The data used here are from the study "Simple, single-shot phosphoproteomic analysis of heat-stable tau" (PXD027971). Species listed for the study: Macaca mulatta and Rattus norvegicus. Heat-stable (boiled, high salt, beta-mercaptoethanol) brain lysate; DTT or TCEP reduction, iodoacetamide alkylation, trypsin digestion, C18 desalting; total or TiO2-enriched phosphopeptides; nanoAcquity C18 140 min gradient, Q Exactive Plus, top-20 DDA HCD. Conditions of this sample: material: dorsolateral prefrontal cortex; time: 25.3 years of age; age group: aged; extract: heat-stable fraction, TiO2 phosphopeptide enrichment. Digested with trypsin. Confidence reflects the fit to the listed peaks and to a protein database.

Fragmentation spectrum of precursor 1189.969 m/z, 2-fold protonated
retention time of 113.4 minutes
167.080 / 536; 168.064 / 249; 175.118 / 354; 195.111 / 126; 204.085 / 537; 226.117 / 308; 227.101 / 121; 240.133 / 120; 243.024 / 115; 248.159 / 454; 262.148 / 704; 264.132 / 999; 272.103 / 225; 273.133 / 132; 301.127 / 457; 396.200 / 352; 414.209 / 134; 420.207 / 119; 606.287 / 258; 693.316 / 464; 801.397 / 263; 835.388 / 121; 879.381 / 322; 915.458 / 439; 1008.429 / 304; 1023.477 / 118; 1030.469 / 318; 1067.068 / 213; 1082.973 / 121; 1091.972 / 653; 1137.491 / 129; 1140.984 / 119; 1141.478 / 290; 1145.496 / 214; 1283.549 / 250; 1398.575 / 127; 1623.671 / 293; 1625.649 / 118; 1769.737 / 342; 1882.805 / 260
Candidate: HYLS[Phospho]S[Phospho]EDELDDNPDVLDSR
Estimated probability: 90%
Alternatives: none found
PTMs: phosphorylation on S4 and phosphorylation on S5 | Molecular formula: C92H141N25O45P2 | Explained intensity: 25% | Protein: Biorientation of chromosomes in cell division 1 like 1 (BOD1L1, A0A1D5QXB9) | Position in protein: 2773-2791 | Species: Macaca mulatta | Precursor neutral mass: 2377.923 Da | Order not fixed by the main ion series: H1-Y2, S4-L9, D11-N12, P13-D17
Explained peaks: 262.148 (y2+) | 301.127 (b2+) | 175.118 (y1+) | 396.200 (b3-H2O+) | 1030.469 (y9+) | 801.397 (y7+) | 1145.496 (y10+) | 414.209 (b3+) | 273.133 (a2+)